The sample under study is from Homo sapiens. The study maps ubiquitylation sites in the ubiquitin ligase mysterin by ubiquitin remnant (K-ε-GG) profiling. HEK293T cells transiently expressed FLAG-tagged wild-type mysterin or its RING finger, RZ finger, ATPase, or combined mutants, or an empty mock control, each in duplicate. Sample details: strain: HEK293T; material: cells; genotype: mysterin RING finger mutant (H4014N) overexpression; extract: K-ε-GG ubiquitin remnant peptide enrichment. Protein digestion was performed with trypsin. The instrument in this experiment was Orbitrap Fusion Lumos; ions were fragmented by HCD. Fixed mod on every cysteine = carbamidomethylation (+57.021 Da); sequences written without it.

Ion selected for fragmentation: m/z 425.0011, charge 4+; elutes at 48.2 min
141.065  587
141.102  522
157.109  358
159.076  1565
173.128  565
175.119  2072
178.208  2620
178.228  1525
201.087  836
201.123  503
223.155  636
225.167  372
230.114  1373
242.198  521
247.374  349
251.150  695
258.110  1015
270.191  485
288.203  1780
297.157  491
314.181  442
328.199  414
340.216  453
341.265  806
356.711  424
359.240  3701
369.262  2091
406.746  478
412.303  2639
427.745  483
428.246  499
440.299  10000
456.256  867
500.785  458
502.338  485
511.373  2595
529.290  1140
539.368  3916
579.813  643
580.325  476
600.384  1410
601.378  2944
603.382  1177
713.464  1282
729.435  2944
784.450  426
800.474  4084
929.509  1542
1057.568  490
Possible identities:
1. RIVAVTGAEAQK(+114.04)ALR | 0.99
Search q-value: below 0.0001
From protein: Alanine--tRNA ligase, cytoplasmic (AARS1, P49588)
Position in protein: 751-765
Neutral mass: 1695.975 Da
Order taken from the database: R1-I2
Fragment annotation:
- 141.065: int TG-H2O
- 157.109: y1-H2O
- 159.076: int TG
- 173.128: int VT-CO
- 175.119: y1
- 201.087: int AE
- 201.123: int VT
- 230.114: int TGA
- 242.198: a2
- 258.110: int GAE
- 270.191: b2
- 288.203: y2
- 314.181: int K(+114.04)A
- 340.216: b7-H2O^2
- 341.265: a3
- 356.711: y5-NH3^2
- 359.240: y3
- 369.262: b3
- 412.303: a4
- 440.299: b4
- 456.256: y7-H2O^2
- 500.785: y8^2
- 511.373: a5
- 529.290: y9^2
- 539.368: b5
- 579.813: y10^2
- 601.378: y4
- 729.435: y5
- 800.474: y6
- 929.509: y7
- 1057.568: y9